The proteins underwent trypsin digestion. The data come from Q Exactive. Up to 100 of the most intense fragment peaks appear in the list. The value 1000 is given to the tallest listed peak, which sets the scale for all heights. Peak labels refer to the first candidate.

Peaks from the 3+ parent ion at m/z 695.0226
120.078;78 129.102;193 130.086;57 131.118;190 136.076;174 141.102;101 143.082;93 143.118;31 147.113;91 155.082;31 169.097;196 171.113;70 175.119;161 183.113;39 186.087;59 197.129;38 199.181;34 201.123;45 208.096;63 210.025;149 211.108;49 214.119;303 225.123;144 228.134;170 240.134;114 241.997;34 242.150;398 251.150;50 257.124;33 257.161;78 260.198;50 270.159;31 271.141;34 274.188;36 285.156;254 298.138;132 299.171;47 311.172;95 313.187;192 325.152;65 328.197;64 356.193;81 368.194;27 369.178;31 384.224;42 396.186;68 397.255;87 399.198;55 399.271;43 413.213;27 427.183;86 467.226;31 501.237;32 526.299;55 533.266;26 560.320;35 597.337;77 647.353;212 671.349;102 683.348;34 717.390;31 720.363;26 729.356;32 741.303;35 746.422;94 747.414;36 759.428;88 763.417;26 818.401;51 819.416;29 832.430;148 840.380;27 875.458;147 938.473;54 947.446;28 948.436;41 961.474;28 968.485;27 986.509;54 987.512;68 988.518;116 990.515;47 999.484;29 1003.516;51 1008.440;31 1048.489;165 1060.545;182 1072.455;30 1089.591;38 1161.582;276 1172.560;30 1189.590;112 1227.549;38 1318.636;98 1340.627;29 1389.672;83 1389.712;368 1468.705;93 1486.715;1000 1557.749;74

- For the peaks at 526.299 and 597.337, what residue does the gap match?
  A difference of 71.038 is observed; it matches alanine (A), residue mass 71.037.

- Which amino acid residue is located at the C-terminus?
  That is lysine (K).

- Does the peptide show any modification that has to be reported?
  No modifications to list.

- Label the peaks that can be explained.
    147.113 y1+ +K
  260.198 y2+ +L
  397.255 y3+ +H
  560.320 y4+ +Y
  647.353 y5+ +S
  746.422 y6+ +V
  875.458 y7+ +E
  1003.516 y8+ +Q
  1060.545 y9+ +G
  1189.590 y10+ +E
  1318.636 y11+ +E
  1389.672 y12+ +A
  1486.715 y13+ +P
  1557.749 y14+ +A
  242.150 b2+ +IQ
  313.187 b3+ +A
  384.224 b4+ +A
  526.299 b6+ +AA
  597.337 b7+ +A
  129.102 y1-H2O+
  130.086 y1-NH3+
  986.509 y8-NH3+
  1172.560 y10-NH3+
  1468.705 y13-H2O+
  225.123 b2-NH3+
  747.414 b9-H2O+
  214.119 int. AAA
  240.134 int. AAP
  271.141 int. QAA
  285.156 int. AAAA
  298.138 int. PAE
  311.172 int. AAAP
  369.178 int. APAE
  427.183 int. PAEE
  136.076 imm Y

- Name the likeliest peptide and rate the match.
  IQAAAAAPAEEGQEVSYHLK
Reliability: high, 99%

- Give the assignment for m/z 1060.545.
  m/z 1060.545 is due to y9+, that is, the last 9 residues (GQEVSYHLK), charge 1+.

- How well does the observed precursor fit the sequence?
  Calc. m/z 695.0200, error +3.7 ppm.

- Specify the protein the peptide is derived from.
  DUF4878 domain-containing protein (MELA_02590, A0A564ZLX8), residues 65 to 84.